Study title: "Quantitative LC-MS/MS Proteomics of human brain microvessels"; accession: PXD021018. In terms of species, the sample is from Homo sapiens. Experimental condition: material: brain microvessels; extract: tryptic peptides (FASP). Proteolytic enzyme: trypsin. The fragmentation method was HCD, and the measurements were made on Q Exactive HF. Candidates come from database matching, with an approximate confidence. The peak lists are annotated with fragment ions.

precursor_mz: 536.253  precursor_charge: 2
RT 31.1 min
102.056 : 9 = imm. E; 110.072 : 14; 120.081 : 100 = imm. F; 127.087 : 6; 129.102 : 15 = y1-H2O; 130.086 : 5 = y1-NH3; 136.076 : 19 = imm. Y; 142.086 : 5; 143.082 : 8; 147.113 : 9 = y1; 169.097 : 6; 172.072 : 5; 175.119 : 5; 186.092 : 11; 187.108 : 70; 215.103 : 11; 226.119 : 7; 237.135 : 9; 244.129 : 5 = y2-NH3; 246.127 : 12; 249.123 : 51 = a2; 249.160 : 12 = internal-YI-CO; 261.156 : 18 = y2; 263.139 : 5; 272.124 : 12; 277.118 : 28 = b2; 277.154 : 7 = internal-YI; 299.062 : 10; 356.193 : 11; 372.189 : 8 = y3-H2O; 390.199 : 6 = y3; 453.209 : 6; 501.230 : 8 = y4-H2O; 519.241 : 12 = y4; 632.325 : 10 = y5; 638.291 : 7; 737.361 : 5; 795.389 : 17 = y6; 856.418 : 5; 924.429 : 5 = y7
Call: FEYIEENK (99%)
Modifications: none
Share of listed intensity explained: 60%
Backbone bonds with an ion: 7 of 7
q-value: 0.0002
Source protein: Heterogeneous nuclear ribonucleoprotein U (HNRNPU, Q00839)
Location: 258-265
Species: Homo sapiens
Precursor neutral mass: 1070.491 Da
Stretches of unproven order: none